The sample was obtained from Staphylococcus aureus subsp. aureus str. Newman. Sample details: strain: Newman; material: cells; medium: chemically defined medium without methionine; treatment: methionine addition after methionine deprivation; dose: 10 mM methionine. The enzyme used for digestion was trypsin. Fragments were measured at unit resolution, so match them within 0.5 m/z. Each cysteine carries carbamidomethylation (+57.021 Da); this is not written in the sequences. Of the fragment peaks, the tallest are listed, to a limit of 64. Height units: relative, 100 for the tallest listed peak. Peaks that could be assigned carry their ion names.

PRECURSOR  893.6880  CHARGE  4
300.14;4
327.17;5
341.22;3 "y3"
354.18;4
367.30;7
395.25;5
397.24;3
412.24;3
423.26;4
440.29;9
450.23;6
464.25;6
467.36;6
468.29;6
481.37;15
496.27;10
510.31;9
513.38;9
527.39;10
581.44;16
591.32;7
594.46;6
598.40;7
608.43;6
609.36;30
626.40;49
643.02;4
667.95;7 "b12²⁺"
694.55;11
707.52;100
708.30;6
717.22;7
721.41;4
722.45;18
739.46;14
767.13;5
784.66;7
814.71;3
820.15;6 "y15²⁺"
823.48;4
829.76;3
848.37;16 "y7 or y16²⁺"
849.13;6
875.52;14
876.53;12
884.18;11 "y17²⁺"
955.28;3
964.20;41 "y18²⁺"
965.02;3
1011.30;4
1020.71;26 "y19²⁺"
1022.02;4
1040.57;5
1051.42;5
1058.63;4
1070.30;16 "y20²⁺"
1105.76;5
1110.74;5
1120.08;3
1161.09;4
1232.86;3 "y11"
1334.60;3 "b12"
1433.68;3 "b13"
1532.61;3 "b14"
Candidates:
1. AGEYSDCHDADLVVICAGAAQK[+8.0142]PGETR[+10.0083]LDLVSK[+8.0142] - high
Precursor error: -1.8 ppm
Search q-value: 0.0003
Observed mass: 3570.723 Da
Order taken from the database: A1-L12, A17-G18, A19-K22, P23-L30, V31-K33